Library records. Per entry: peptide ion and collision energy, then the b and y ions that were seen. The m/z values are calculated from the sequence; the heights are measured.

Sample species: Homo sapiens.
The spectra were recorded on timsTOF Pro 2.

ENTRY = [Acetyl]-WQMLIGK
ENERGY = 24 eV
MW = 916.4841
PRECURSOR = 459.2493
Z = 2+
#m/z,Relative intensity,assignment
204.134,24.3,y2
317.218,31.7,y3
357.156,23.4,b2
430.302,48.4,y4
488.196,75.7,b3
601.280,100.0,b4
714.364,22.4,b5
771.386,32.2,b6

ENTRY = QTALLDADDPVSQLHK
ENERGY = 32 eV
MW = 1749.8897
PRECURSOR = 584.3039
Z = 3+
#m/z,Relative intensity,assignment
284.172,100.0,y2
301.151,22.5,b3
397.256,47.9,y3
404.737,60.8,y7^2
414.235,58.7,b4
525.314,40.0,y4
527.319,46.2,b5
612.346,62.1,y5
612.796,56.2,y11^2
642.346,80.0,b6
669.338,70.0,y12^2
711.415,51.7,y6
713.383,48.3,b7
725.880,65.4,y13^2
808.468,32.9,y7
923.495,16.2,y8
943.437,40.0,b9
1038.521,66.7,y9
1224.585,9.6,y11

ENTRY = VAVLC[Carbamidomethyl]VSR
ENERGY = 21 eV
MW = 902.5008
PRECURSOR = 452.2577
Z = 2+
#m/z,Relative intensity,assignment
270.181,17.4,b3
361.219,54.5,y3
383.265,31.4,b4
521.250,100.0,y4
543.296,39.0,b5
634.334,71.2,y5
642.364,53.8,b6
729.396,46.2,b7
733.403,60.6,y6
804.440,31.1,y7

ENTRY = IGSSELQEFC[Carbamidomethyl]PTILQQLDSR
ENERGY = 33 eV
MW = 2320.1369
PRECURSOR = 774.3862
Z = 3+
#m/z,Relative intensity,assignment
262.151,51.9,y2
474.219,28.8,b5
490.262,87.5,y4
585.828,66.9,y10^2
587.304,54.4,b6
618.321,48.8,y5
665.843,100.0,y11^2
715.362,53.1,b7
746.379,77.5,y6
803.898,96.9,y13^2
844.405,40.6,b8
859.463,44.4,y7
972.547,46.9,y8
991.473,34.4,b9
1073.595,41.3,y9
1151.504,42.5,b10
1170.648,71.2,y10
1349.604,21.3,b12